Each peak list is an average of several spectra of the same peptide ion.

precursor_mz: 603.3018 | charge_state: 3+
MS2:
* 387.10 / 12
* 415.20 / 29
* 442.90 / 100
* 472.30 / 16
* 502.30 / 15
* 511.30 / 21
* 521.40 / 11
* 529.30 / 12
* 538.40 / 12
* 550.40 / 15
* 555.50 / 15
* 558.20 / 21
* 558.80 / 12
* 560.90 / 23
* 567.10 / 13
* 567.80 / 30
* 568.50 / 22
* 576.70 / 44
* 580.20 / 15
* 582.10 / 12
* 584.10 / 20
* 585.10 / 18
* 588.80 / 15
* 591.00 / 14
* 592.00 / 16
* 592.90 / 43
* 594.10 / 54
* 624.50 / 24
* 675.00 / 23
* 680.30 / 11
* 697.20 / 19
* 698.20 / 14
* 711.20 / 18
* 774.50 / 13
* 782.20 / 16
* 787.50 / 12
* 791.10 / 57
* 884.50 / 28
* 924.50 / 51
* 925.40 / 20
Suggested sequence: NLC[Carbamidomethyl]GHNLDPYIIHGGK
Assignment confidence: confident
Formula: C79H122N24O23S; Matched intensity: 43%; Protein match: Methionine aminopeptidase 2 (fma2, O60085); Taxon: Schizosaccharomyces pombe; Residues whose order the peaks leave open: N1-L2, G4-H5, N6-D8, I11-H13, G14-K16
Labelled peaks: y8++ (442.90); y5 or b9++ (511.30); b5 (582.10); b10++ (592.90); y6 (624.50); y13++ (711.20); b13++ (774.50); y7 (787.50); y14++ (791.10); y8 (884.50); b8 (924.50); b8 isotope (925.40)

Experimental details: The material is from Schizosaccharomyces pombe. Dissociation method: CID. MS2 resolution: low (0.5 m/z tolerance).